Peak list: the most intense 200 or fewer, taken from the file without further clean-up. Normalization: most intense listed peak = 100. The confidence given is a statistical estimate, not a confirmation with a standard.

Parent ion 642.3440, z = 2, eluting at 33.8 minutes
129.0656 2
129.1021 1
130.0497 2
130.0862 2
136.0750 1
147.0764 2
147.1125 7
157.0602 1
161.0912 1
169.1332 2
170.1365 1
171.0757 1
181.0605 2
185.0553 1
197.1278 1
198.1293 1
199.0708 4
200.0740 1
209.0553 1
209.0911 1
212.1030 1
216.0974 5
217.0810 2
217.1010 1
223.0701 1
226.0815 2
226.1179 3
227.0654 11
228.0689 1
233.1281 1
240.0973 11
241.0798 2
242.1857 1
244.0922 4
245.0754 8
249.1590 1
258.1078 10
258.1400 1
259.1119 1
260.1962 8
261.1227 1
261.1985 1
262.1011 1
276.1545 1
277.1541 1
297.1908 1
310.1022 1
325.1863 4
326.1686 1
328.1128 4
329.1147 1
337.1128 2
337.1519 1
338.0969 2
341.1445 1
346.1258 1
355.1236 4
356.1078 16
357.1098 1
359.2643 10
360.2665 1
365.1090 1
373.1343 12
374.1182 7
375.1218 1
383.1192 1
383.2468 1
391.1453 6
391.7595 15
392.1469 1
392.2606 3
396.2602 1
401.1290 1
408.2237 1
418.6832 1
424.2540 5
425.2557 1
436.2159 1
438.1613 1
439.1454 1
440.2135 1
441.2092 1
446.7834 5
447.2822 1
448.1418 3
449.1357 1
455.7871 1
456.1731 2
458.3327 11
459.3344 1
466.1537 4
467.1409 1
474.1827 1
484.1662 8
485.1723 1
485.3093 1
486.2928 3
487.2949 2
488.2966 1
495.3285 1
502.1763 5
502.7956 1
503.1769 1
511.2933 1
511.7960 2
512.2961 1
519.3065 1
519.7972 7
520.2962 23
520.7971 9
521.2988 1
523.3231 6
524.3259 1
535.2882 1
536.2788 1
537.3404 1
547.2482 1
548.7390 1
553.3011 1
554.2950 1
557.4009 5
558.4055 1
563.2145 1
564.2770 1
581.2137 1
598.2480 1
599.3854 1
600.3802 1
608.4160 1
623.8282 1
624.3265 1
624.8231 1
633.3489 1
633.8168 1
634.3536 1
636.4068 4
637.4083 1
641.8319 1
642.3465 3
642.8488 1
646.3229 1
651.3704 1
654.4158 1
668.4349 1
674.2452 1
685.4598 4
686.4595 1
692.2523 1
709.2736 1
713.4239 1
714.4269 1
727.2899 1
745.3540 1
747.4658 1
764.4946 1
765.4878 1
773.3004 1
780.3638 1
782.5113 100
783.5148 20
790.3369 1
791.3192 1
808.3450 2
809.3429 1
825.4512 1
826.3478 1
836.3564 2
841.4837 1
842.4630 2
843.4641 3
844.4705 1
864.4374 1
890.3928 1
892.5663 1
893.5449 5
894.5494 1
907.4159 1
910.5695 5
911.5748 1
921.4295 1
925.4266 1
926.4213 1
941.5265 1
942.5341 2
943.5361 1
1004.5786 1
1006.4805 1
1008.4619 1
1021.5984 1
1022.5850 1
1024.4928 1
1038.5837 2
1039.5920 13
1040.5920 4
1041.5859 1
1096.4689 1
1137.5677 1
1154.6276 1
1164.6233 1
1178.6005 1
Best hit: EDEQPQVVVLK, probability 0.99
Modified residues: none | Molecular formula: C56H94N14O20 | Error: -2.7 ppm | Matched intensity: 65% | Neutral mass: 1282.673 Da | Order taken from the database: E1-D2
Ions assigned: 129.10 [y1-H2O] | 130.09 [y1-NH3] | 147.11 [y1] | 217.08 [a2] | 226.12 [int(QP)] | 227.07 [b2-H2O] | 228.07 [b2-H2O isotope] | 240.10 [int(EQ-H2O)] | 242.19 [y2-H2O] | 245.08 [b2] | 258.11 [int(EQ)] | 259.11 [int(EQ) isotope] | 260.20 [y2] | 261.20 [y2 isotope] | 325.19 [int(PQV)] | 346.13 [a3] | 355.12 [int(DEQ-H2O)] | 356.11 [b3-H2O] | 357.11 [b3-H2O isotope] | 359.26 [y3] | 360.27 [y3 isotope] | 373.13 [int(DEQ)] | 374.12 [b3] | 375.12 [b3 isotope] | 383.25 [y7-NH3^2] | 391.76 [y7^2] | 392.26 [y7^2 isotope] | 424.25 [int(PQVV)] | 425.26 [int(PQVV) isotope] | 455.79 [y8^2] | 458.33 [y4] | 459.33 [y4 isotope] | 474.18 [a4] | 484.17 [b4-H2O] | 485.17 [b4-H2O isotope] | 502.18 [b4] | 503.18 [b4 isotope] | 511.80 [y9-NH3^2] | 512.30 [y9-NH3^2 isotope] | 523.32 [int(PQVVV)] | 524.33 [int(PQVVV) isotope] | 557.40 [y5] | 558.41 [y5 isotope] | 581.21 [b5-H2O] | 636.41 [int(PQVVVL)] | 637.41 [int(PQVVVL) isotope] | 642.35 [precursor^2] | 642.85 [precursor^2 isotope] | 668.43 [y6-NH3] | 685.46 [y6] | 686.46 [y6 isotope] | 709.27 [b6-H2O] | 727.29 [b6] | 765.49 [y7-NH3] | 782.51 [y7] | 783.51 [y7 isotope] | 808.35 [b7-H2O] | 809.34 [b7-H2O isotope] | 826.35 [b7] | 893.54 [y8-NH3] | 894.55 [y8-NH3 isotope] | 907.42 [b8-H2O] | 910.57 [y8] | 911.57 [y8 isotope] | 925.43 [b8] | 1006.48 [b9-H2O] | 1021.60 [y9-H2O] | 1022.59 [y9-NH3] | 1024.49 [b9] | 1137.57 [b10]

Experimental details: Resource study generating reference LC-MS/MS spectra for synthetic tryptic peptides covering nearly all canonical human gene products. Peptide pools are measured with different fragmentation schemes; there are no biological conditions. Dissociation method: HCD. Sample: chemically synthesised peptides.